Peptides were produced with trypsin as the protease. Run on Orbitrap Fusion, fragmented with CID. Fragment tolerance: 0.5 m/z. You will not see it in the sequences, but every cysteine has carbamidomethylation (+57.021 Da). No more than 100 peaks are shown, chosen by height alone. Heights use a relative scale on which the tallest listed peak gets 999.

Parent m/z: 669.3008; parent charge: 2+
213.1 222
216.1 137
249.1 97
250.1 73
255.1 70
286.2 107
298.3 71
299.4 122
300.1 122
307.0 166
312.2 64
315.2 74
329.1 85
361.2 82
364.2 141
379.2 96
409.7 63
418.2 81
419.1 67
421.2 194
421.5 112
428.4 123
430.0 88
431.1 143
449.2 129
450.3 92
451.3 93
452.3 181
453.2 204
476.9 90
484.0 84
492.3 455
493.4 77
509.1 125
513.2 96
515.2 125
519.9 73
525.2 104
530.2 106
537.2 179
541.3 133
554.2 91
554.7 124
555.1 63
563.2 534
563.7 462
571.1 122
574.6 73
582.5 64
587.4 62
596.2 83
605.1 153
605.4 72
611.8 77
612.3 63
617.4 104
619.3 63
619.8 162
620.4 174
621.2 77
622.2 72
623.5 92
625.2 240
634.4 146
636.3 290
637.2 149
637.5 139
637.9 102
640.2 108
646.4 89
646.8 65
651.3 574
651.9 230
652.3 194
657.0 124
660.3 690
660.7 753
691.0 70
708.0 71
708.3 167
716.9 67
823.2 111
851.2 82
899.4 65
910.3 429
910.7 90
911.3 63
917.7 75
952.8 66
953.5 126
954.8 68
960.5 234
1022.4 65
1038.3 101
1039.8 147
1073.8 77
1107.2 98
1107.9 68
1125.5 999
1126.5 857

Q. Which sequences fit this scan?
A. VISQSDSEAGGCK
Probability correct: 0.99

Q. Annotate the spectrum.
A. 213.1: b2+, 300.1: b3+, 307.0: y2+, 364.2: y3+, 421.2: y4+, 428.4: b4+, 492.3: y5+, 493.4: y5+ M+1, 515.2: b5+, 519.9: y10++, 563.2: y11++, 612.3: b6-H2O+, 619.8: y12++, 660.7: parent-H2O++, 708.3: y7+, 823.2: y8+, 899.4: b9-H2O+, 910.3: y9+, 1038.3: y10+, 1125.5: y11+, 1126.5: y11+ M+1